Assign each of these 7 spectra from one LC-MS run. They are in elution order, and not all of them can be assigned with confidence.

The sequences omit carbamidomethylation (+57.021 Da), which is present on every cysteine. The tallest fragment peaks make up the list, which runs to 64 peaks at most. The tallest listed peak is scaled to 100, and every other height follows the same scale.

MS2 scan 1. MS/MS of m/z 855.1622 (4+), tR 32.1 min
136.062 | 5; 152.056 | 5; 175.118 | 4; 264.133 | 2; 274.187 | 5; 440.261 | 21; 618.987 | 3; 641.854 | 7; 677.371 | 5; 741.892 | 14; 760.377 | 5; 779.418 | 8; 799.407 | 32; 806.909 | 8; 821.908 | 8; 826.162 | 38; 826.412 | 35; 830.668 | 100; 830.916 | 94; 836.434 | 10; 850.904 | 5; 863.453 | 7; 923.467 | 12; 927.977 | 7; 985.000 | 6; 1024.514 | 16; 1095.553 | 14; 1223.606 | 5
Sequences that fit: {"GPPRPRPAPAVGEAEDKENQQATSGPNQPS(ph)VR": "very high, 99%"}
Assigned peaks:
175.118 → y1+
274.187 → y2+
440.261 → y4-H3PO4+
618.987 → b18+++
641.854 → b13++
677.371 → b14++
741.892 → b15++
779.418 → y7-H3PO4+
799.407 → b16++
830.668 → precursor-H3PO4++++
830.916 → precursor-H3PO4++++ isotope
836.434 → y8-H3PO4+
850.904 → precursor-NH3++++
863.453 → b17++
923.467 → y9-H3PO4+
927.977 → b18++
985.000 → b19++
1024.514 → y10-H3PO4+
1095.553 → y11-H3PO4+
1223.606 → y12-H3PO4+

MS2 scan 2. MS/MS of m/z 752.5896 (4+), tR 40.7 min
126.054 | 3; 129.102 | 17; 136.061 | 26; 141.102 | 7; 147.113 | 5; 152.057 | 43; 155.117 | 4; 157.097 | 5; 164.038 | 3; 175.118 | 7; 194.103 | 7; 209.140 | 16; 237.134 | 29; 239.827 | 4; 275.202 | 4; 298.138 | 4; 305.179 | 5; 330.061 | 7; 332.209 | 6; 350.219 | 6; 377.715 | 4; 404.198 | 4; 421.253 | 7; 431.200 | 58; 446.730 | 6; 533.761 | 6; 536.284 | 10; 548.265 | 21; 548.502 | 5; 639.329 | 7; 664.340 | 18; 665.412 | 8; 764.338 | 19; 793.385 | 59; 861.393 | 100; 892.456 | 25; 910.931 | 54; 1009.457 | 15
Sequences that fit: {"HVIADQEVMETNRVES(ph)VEPSENEASK": "moderate, 65%", "HVIADQEVMET(ph)NRVESVEPSENEASK": "very low, 35%"}
Positional isomers that this scan does not fully resolve.
Assigned peaks (best match):
129.102 → y1-H2O+
147.113 → y1+
209.140 → a2+
237.134 → b2+
305.179 → y3+
332.209 → b3-H2O+
350.219 → b3+
421.253 → b4+
431.200 → y8++
446.730 → b8++
536.284 → b5+
548.265 → y5+
664.340 → b6+
764.338 → y7+
793.385 → b7+
861.393 → y8+
892.456 → b8+
910.931 → b16-H3PO4++
1009.457 → b17++

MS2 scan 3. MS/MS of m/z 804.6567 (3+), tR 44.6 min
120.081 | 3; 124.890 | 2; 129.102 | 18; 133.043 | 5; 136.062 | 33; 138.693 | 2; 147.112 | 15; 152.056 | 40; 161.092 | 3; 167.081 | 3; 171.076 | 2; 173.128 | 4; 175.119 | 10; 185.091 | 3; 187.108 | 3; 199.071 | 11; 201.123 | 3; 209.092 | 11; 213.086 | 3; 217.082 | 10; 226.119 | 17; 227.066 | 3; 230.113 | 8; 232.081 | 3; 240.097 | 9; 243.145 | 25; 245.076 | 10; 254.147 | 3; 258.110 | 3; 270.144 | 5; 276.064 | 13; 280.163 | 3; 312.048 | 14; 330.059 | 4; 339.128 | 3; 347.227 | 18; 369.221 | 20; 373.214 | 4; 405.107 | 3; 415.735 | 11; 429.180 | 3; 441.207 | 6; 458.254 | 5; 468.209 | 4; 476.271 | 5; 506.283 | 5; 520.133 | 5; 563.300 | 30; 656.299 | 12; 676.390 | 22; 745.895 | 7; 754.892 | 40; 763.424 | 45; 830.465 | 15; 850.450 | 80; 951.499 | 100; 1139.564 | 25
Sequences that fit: {"NKS(ph)ESQCDEDGMTSSLSESLK": "low, 60%", "NKSES(ph)QCDEDGMTSSLSESLK": "very low, 35%"}
Positional isomers that this scan does not fully resolve.
Assigned peaks (best match):
129.102 → y1-H2O+
133.043 → imm. C(cam)
147.112 → y1+
173.128 → int SL-CO
199.071 → int ES-H2O
201.123 → int SL
217.082 → int ES
226.119 → b2-NH3+
227.066 → int DE-H2O
243.145 → b2+
245.076 → int DE
276.064 → int CD
347.227 → y3+
373.214 → y7-H2O++
405.107 → int CDE
441.207 → b4-H3PO4+
458.254 → y4-H2O+
476.271 → y4+
520.133 → int CDED
563.300 → y5+
656.299 → b6-H3PO4+
676.390 → y6+
763.424 → y7+
850.450 → y8+
951.499 → y9+
1139.564 → y11+

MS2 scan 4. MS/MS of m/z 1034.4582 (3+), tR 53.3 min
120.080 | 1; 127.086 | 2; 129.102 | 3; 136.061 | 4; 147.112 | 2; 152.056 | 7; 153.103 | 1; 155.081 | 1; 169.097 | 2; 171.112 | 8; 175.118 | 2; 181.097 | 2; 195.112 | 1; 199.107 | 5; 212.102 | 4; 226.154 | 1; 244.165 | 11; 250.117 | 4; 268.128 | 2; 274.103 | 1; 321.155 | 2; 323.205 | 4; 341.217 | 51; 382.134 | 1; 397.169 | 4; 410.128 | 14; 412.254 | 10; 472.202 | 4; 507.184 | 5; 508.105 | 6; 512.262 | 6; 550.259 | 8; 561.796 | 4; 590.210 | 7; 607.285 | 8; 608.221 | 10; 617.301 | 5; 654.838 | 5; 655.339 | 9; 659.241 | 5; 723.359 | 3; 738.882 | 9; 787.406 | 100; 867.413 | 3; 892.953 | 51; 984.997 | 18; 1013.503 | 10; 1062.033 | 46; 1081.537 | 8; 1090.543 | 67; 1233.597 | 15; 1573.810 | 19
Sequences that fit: {"(pyro)-QNS(ph)DPTSEGPGPSPNPPAWVRPDNEAPPK": "very high, 98%"}
Assigned peaks:
127.086 → int GP-CO
129.102 → y1-H2O+
147.112 → y1+
155.081 → int GP
169.097 → int PA
171.112 → y3++
181.097 → int PT-H2O
195.112 → int PP
199.107 → int PT
212.102 → int PN
226.154 → y2-H2O+
244.165 → y2+
274.103 → int SEG
323.205 → y3-H2O+
341.217 → y3+
410.128 → b4-H3PO4+
412.254 → y4+
472.202 → int PTSEG
507.184 → b5-H3PO4+
508.105 → b4+
512.262 → y9++
550.259 → int PGPSPN
561.796 → y10++
654.838 → y11++
655.339 → y6+
738.882 → y13++
787.406 → y14++
867.413 → y8+
892.953 → y16++
984.997 → y18++
1013.503 → y19++
1062.033 → y20++
1081.537 → y21-H2O++
1090.543 → y21++
1573.810 → y14+

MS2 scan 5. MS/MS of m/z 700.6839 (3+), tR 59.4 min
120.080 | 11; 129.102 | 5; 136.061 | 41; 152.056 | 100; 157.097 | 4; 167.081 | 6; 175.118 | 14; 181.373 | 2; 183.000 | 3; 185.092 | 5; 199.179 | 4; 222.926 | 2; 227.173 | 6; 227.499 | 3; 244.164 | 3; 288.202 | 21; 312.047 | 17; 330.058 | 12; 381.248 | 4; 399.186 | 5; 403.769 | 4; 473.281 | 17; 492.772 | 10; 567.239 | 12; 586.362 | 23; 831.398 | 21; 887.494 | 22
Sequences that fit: {"ILAT(ph)PPQEDAPSVDIANIR": "high, 90%"}
Assigned peaks:
175.118 → y1+
199.179 → a2+
227.173 → b2+
288.202 → y2+
381.248 → b4-H3PO4+
399.186 → int PSVD
473.281 → y4+
492.772 → y9++
567.239 → int PPQED
586.362 → y5+
887.494 → y8+

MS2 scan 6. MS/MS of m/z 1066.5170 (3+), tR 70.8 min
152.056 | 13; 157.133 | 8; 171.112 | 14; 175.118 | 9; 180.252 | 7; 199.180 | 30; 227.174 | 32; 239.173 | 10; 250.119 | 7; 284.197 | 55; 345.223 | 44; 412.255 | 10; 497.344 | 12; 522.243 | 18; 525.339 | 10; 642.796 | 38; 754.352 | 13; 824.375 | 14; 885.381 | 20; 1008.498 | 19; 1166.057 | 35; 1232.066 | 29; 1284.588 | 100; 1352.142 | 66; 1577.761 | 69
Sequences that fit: {"LGLLGALMAEDGVRGS(ph)PPVPSGPPMEEDGLR": "high, 90%"}
Assigned peaks:
171.112 → b2+
175.118 → y1+
199.180 → int LL-CO
227.174 → int LL
284.197 → b3+
345.223 → y3+
497.344 → a6+
522.243 → y9++
525.339 → b6+
642.796 → y12++
1008.498 → y20-H3PO4++
1166.057 → y23-H3PO4++
1284.588 → y12+
1352.142 → y27-H3PO4++
1577.761 → y15+

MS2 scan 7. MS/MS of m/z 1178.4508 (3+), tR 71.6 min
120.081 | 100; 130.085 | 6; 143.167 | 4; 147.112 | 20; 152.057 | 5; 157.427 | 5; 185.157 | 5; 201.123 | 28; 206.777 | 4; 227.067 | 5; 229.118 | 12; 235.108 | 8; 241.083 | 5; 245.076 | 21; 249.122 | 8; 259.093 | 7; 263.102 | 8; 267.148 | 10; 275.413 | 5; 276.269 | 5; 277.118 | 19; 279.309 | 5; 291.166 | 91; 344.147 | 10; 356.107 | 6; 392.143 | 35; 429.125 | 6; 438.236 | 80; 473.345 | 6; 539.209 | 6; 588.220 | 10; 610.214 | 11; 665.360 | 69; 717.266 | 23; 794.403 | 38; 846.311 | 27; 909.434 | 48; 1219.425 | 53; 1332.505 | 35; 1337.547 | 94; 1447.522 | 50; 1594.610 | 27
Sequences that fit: {"KDDNDEEEEDIDFFEDIDS(ph)DEDEGGLFGSK": "high, 90%"}
Assigned peaks:
120.081 → imm. F
130.085 → y1-NH3+
147.112 → y1+
201.123 → int DI-CO
227.067 → int DE-H2O
229.118 → int DI
235.108 → int DF-CO
241.083 → int EE-H2O
245.076 → int DE
249.122 → int FE-CO
259.093 → int EE
263.102 → int DF
277.118 → int FE
291.166 → y3+
344.147 → int DID
392.143 → int FED
438.236 → y4+
539.209 → int DFFE
588.220 → b5+
610.214 → b10++
665.360 → y7+
717.266 → b6+
794.403 → y8+
846.311 → b7+
909.434 → y9+
1219.425 → b10+
1332.505 → b11+
1337.547 → y13-H3PO4+
1447.522 → b12+
1594.610 → b13+

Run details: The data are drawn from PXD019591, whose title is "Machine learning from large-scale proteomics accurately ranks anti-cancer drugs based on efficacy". This one is from Homo sapiens. The sample: material: cancer cell line. The protein sample was treated with trypsin for digestion. Spectra from Q Exactive Plus.